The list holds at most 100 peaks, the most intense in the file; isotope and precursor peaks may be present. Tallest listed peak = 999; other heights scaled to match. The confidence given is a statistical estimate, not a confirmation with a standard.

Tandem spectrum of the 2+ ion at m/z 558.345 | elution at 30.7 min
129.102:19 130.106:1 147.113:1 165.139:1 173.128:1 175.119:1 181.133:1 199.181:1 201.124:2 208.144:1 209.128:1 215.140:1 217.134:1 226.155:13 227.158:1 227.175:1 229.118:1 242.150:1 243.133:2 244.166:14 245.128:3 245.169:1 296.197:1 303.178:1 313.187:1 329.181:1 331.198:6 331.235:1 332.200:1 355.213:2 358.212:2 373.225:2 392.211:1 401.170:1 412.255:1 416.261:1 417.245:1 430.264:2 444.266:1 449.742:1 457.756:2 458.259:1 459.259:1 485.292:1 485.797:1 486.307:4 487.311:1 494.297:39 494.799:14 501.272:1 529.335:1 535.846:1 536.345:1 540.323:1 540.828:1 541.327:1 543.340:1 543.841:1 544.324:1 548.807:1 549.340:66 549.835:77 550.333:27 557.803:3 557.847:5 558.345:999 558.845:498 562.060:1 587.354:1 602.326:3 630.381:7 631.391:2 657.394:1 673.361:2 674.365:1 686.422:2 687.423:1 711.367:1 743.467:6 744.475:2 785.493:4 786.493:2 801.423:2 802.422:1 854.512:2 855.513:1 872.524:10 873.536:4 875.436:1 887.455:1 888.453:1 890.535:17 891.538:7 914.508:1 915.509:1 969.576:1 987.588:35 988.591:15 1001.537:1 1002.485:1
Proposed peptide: KPFITVVSPK - near certain, 99%
Mods: none | Molecular formula: C54H90N12O13 | Theoretical neutral mass: 1114.6750 Da | Matched intensity: 97% | Cleavages seen: 9 of 9 | Neutral mass: 1114.675 Da
Assignments:
y1-18	129.102
y1-18 iso1	130.106
y1	147.113
int TV-28	173.128
int TV	201.124
b2-18	208.144
b2-17	209.128
int IT	215.140
int PF-28	217.134
b2	226.155
b2 iso1	227.158
y2	244.166
int PF	245.128
y2 iso1	245.169
y3-18	313.187
y3	331.198
y3 iso1	332.200
b3-18	355.213
int PFI	358.212
b3	373.225
y4-18	412.255
y4	430.264
int PFIT	459.259
b9^2	485.292
b9^2 iso1	485.797
b4	486.307
b4 iso1	487.311
y9^2	494.297
y9^2 iso1	494.799
y5	529.335
parent-18^2	549.340
parent-17^2	549.835
parent-17^2 iso1	550.333
parent^2	558.345
parent^2 iso1	558.845
b5	587.354
y6	630.381
y6 iso1	631.391
int PFITVV	657.394
b6	686.422
b6 iso1	687.423
y7	743.467
y7 iso1	744.475
b7	785.493
b7 iso1	786.493
b8-18	854.512
b8-18 iso1	855.513
b8	872.524
b8 iso1	873.536
y8	890.535
y8 iso1	891.538
b9	969.576
y9	987.588
y9 iso1	988.591

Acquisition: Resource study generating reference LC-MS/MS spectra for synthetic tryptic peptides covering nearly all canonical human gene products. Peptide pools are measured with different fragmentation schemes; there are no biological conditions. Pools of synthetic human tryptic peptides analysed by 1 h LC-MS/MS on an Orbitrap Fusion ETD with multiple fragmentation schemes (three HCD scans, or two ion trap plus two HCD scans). Sample details: run type: standard. Fragmentation by HCD. The peptides are synthetic standards.